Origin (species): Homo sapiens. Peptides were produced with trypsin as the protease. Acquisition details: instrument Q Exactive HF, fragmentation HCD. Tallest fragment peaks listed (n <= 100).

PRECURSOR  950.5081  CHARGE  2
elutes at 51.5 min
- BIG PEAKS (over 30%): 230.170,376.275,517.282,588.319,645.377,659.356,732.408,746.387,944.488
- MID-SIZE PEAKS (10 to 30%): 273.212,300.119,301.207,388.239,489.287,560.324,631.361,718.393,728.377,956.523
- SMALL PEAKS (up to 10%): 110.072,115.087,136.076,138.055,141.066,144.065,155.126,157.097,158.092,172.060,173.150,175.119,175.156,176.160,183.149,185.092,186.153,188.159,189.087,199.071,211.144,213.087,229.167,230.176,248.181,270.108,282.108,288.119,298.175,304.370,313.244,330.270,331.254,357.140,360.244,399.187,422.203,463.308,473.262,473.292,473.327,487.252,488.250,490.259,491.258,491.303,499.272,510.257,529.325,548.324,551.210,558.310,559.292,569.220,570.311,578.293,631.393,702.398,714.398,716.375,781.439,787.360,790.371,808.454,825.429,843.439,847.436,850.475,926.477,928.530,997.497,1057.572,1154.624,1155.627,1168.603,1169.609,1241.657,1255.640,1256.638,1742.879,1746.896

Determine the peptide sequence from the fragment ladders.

A neutral mass of 1899.002 Da follows from the precursor at m/z 950.5081 with charge 2+.

y-ion ladder, read starting at the C-terminus, from H2O plus a proton (19.018):
y1 376.275: +357.257 = K(+229.16)
y2 491.303: +115.028 = D
y3 548.324: +57.021 = G
y4 645.377: +97.053 = P
y5 732.408: +87.031 = S
y6 847.436: +115.028 = D
y7 944.488: +97.052 = P
y8 1057.572: +113.084 = L/I
y9 1154.624: +97.052 = P
y10 1241.657: +87.033 = S
How far from the last y ion to MH+? 658.35 = a gap, left open

b-ion ladder, read starting at the N-terminus, from a single proton (1.007):
b1 301.207: +300.200 = A with the terminal +229.16
b2 388.239: +87.032 = S
b3 517.282: +129.043 = E
b4 588.319: +71.037 = A
b5 659.356: +71.037 = A
b6 746.387: +87.031 = S
b7 843.439: +97.052 = P
b8 956.523: +113.084 = L/I
b10 1168.603: +212.080 = maybe D + P; order not shown
b11 1255.640: +87.037 = S

Matched peptide: [TMT6plex]-ASEAASPLPDSPGDK[TMT6plex]. Calculated mass: 1898.999 Da. The mass differences alone cannot distinguish L from I.

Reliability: firm
Fragment matches: 230.170 tag ion; 376.275 y1; 588.319 b4; 732.408 y5; 517.282 b3; 659.356 b5; 746.387 b6; 645.377 y4; 944.488 y7; 301.207 b1; 489.287 a3; 300.119 int PDS; 388.239 b2; 718.393 a6; 728.377 b6-H2O; 631.361 a5; 273.212 a1; 956.523 b8; 560.324 a4; 491.303 y2; 928.530 a8; 1155.627 y9 iso1; 548.324 y3; 1154.624 y9; 360.244 a2; 1169.609 b10 iso1; 1168.603 b10; 183.149 int PL-CO; 185.092 int SP; 843.439 b7; 714.398 y5-H2O; 569.220 int PDSPGD; 213.087 int PD; 270.108 int PGD; 288.119 int SEA; 825.429 b7-H2O; 211.144 int PL; 926.477 y7-H2O; 357.140 int DSPG; 1241.657 y10; 499.272 b3-H2O; 157.097 int SP-CO; 847.436 y6; 298.175 int SPL; 282.108 int PDS-H2O; 1256.638 b11 iso1; 473.292 y2-H2O; 510.257 int PLPDS; 1057.572 y8; 570.311 b4-H2O; 1255.640 b11